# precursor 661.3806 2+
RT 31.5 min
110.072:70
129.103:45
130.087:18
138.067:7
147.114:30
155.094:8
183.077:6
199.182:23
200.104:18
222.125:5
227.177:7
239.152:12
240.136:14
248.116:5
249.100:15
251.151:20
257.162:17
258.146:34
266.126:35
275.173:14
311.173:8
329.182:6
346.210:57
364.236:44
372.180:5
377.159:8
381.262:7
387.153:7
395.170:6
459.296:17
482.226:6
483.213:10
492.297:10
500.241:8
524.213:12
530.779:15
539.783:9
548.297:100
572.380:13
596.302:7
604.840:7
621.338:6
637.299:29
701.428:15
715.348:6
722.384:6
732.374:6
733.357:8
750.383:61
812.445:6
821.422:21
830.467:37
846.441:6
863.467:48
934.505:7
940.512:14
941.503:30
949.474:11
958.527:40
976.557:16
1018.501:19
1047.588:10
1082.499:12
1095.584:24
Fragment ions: y(1) +K = 147.114, y(2) +Q = 275.173, y(3) +A = 346.210, y(4) +I = 459.296, y(5) +L = 572.380, y(6) +E = 701.428, y(7) +E = 830.467, y(8) +Q = 958.527, y(9) +H = 1095.584, y(9)++ = 548.297, y(10)++ +L = 604.840, b(2) +IL = 227.177, b(3) +H = 364.236, b(4) +Q = 492.297, b(5) +E = 621.338, b(5)++ = 311.173, b(6) +E = 750.383, b(7) +L = 863.467, b(8) +I = 976.557, b(9) +A = 1047.588, y(1)-H2O = 129.103, y(1)-NH3 = 130.087, y(2)-H2O = 257.162, y(2)-NH3 = 258.146, y(3)-NH3 = 329.182, y(8)-H2O = 940.512, y(8)-NH3 = 941.503, y(9)-NH3++ = 539.783, b(6)-H2O = 732.374, b(6)-NH3 = 733.357, b(7)-NH3 = 846.441, a(2) = 199.182, a(6) = 722.384, internal-AQ = 200.104, internal-LH = 251.151, internal-HQ = 266.126, internal-EEL = 372.180, internal-HQE-H2O = 377.159, internal-QEE = 387.153, internal-HQE = 395.170, internal-QEEL = 500.241, internal-HQEE = 524.213, H immonium = 110.072
First choice: ILHQEELIAQK
Confidence: firm, 99%
Modifications: none; Precursor mass error: +4.9 ppm; Explained intensity: 81%; Bond coverage: 10 of 10; Source protein: SURP and G-patch domain-containing protein 1 (SUGP1, Q8IWZ8); Residues: 32-42; Neutral mass: 1320.747 Da

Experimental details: Sample organism: Homo sapiens. Fragmentation technique: HCD.